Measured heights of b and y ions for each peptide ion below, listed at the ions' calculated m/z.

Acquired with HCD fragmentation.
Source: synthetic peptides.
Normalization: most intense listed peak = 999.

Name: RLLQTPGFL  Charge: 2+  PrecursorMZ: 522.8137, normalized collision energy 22
132.102 221 y1
270.192 26 b2
279.170 268 y2
306.695 11 b5++
336.192 9 y3
383.277 67 b3
383.732 104 b7++
433.245 827 y4
457.266 266 b8++
511.335 295 b4
534.292 210 y5
612.383 999 b5
662.351 26 y6
766.457 609 b7
913.525 432 b8

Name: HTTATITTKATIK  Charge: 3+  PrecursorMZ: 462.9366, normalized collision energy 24
147.113 952 y1
239.114 336 b2
260.197 204 y2
331.216 214 y6++
361.245 99 y3
363.693 90 b7++
381.740 615 y7++
411.199 178 b4
432.282 196 y4
438.282 157 y8++
512.246 827 b5
560.377 253 y5
564.306 302 b11++
574.848 659 y11++
620.848 107 b12++
625.330 220 b6
625.372 765 y12++
661.424 542 y6
762.472 999 y7
827.426 85 b8
875.556 148 y8

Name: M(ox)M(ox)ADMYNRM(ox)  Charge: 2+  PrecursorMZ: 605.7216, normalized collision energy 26
166.053 184 y1
295.078 583 b2
322.154 101 y2
365.654 11 y5++
366.115 185 b3
436.197 266 y3
481.142 227 b4
523.199 107 b8++
532.204 68 y8++
599.261 520 y4
612.183 119 b5
730.301 313 y5
775.246 37 b6
845.328 762 y6
889.289 20 b7
916.365 999 y7
1045.390 64 b8
1063.401 98 y8

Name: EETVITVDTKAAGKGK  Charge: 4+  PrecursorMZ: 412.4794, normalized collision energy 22
147.113 73 y1
204.134 31 y2
254.161 36 y8+++
259.092 40 b2
266.166 11 y6++
292.503 30 y9+++
325.526 92 y10+++
330.214 31 y7++
359.208 304 y11+++
360.140 53 b3
380.737 231 y8++
389.251 19 y4
396.903 368 y12+++
429.926 58 y13+++
438.251 673 y9++
459.209 139 b4
460.288 40 y5
463.608 32 y14+++
487.785 663 y10++
531.325 76 y6
538.309 999 y11++
572.293 49 b5
594.851 352 y12++
659.420 29 y7
673.340 19 b6
760.468 17 y8
875.495 26 y9

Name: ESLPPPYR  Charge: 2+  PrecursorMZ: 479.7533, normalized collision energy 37
175.119 130 y1
217.082 117 b2
266.648 449 y4++
315.174 311 y5++
338.182 23 y2
435.235 386 y3
532.288 887 y4
629.341 999 y5
742.425 39 y6
829.457 17 y7

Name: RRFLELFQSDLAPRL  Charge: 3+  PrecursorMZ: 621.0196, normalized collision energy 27
132.102 87 y1
157.108 20 b2++
230.643 19 b3++
287.185 16 b4++
351.706 193 b5++
385.256 79 y3
408.248 72 b6++
456.293 115 y4
481.782 116 b7++
545.811 180 b8++
569.377 528 y5
589.327 69 b9++
646.841 999 b10++
684.404 102 y6
703.383 87 b11++
738.902 262 b12++
771.436 213 y7
899.495 119 y8
1046.563 47 y9
1159.647 54 y10

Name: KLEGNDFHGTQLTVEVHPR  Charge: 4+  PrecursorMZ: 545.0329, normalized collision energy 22
205.119 82 y3++
242.186 32 b2
254.653 266 y4++
272.172 214 y2
319.174 167 y5++
368.709 138 y6++
409.231 373 y3
458.581 156 y12+++
471.227 167 b8++
475.775 41 y8++
481.241 219 b13+++
507.604 999 y13+++
514.263 87 b14+++
545.946 951 y14+++
550.262 50 b10++
557.278 88 b15+++
590.300 40 b16+++
614.291 269 b11++
618.838 213 y11++
635.987 163 b17+++
637.342 459 y5
645.982 219 y17+++
657.320 379 b6
670.833 265 b12++
683.676 326 y18+++
687.368 67 y12++
721.357 282 b13++
736.410 212 y6
770.891 74 b14++
804.389 50 b7
835.413 250 b15++
837.458 71 y7
884.947 50 b16++
903.948 42 y16++

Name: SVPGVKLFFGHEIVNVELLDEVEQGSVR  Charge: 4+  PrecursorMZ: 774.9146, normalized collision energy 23
175.119 87 y1
187.108 62 b2
273.653 15 y5++
274.187 81 y2
338.175 23 y6++
361.219 66 y3
387.709 41 y7++
418.241 320 y4
440.250 13 b5
452.230 12 y8++
509.744 18 y9++
542.300 13 b15+++
546.299 235 y5
566.286 34 y10++
575.323 30 b16+++
585.327 10 b11++
618.337 104 b17+++
622.828 20 y11++
649.848 9 b12++
656.031 95 b18+++
675.342 601 y6
681.429 10 b7
693.726 55 b19+++
706.390 32 b13++
732.068 25 b20+++
755.924 62 b14++
774.410 999 y7
775.083 308 b21+++
808.105 18 b22+++
812.946 190 b15++
851.120 9 b23+++
862.480 241 b16++
903.453 153 y8
912.813 28 b25+++
927.001 784 b17++
938.499 9 y25+++
970.850 7 y26+++
983.543 461 b18++
1018.480 302 y9
1040.085 129 b19++
1097.599 140 b20++
1131.564 72 y10
1162.120 155 b21++
1169.647 9 b11
1211.654 28 b22++
1244.648 20 y11
1276.176 16 b23++
1510.842 12 b14

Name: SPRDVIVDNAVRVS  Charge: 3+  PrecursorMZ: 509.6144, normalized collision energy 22
106.050 65 y1
185.092 3 b2
205.118 52 y2
228.614 9 b4++
230.648 5 y4++
266.166 21 y5++
278.148 65 b5++
323.188 107 y6++
334.690 310 b6++
341.193 4 b3
361.219 327 y3
380.701 145 y7++
384.224 337 b7++
430.235 198 y8++
441.738 360 b8++
456.220 16 b4
460.288 934 y4
486.777 13 y9++
498.759 273 b9++
531.325 359 y5
534.278 353 b10++
555.289 448 b5
583.812 18 b11++
645.368 378 y6
661.862 128 b12++
668.373 999 b6
711.397 84 b13++
720.402 4 y13++
760.395 526 y7
767.441 228 b7
859.463 135 y8
882.468 115 b8
972.547 3 y9
996.511 20 b9
1067.548 16 b10

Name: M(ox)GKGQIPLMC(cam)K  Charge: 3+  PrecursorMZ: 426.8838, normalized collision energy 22
147.113 14 y1
205.064 3 b2
259.623 76 b5++
307.143 65 y2
316.165 93 b6++
324.664 894 y5++
333.159 11 b3
364.692 39 b7++
381.206 17 y6++
390.181 4 b4
438.184 170 y3
518.239 637 b5
537.794 8 y9++
551.268 156 y4
566.304 25 y10++
631.323 249 b6
648.321 999 y5
761.405 4 y6

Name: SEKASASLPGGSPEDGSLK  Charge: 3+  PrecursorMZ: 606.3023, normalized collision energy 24
147.113 19 y1
217.082 11 b2
331.161 15 b7++
373.190 47 y7++
387.703 8 b8++
404.250 16 y4
416.214 10 b4
416.706 12 y8++
436.230 11 b9++
464.740 9 b10++
493.251 7 b11++
503.246 9 b5
522.254 999 y11++
536.767 15 b12++
574.283 24 b6
578.796 11 y12++
648.320 9 y6
661.315 82 b7
701.346 70 y15++
745.373 107 y7
774.399 265 b8
779.355 10 b17++
832.405 26 y8
889.426 31 y9
946.448 76 y10
1043.500 134 y11
1072.527 16 b12

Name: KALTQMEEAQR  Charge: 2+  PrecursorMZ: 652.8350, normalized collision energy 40
175.119 687 y1
200.139 293 b2
303.178 121 y2
313.223 224 b3
374.215 560 y3
503.257 461 y4
542.330 37 b5
632.300 400 y5
673.370 11 b6
763.340 724 y6
802.413 22 b7
891.399 521 y7
992.447 999 y8
1105.531 626 y9
1176.568 577 y10

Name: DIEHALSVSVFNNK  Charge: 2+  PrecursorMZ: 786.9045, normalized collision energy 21
147.113 78 y1
229.118 83 b2
261.156 149 y2
358.161 77 b3
375.199 215 y3
476.740 19 b9++
495.220 439 b4
522.267 378 y4
566.257 737 b5
608.328 999 y11++
621.336 150 y5
656.830 18 b12++
672.849 664 y12++
679.341 642 b6
708.367 536 y6
713.852 77 b13++
729.391 330 y13++
766.373 317 b7
807.436 254 y7
865.441 214 b8
894.468 657 y8
952.473 101 b9
1007.552 592 y9
1051.542 79 b10
1078.589 488 y10
1198.610 182 b11
1215.648 109 y11
1312.653 90 b12
1344.691 27 y12

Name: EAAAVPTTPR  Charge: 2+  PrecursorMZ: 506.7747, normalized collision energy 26
175.119 2 y1
201.087 47 b2
272.124 62 b3
272.172 9 y2
286.164 79 y5++
335.698 20 y6++
343.161 150 b4
373.219 5 y3
406.735 1 y8++
442.230 78 b5
474.267 13 y4
539.282 1 b6
571.320 999 y5
670.388 109 y6
741.425 76 y7
812.462 69 y8
883.500 3 y9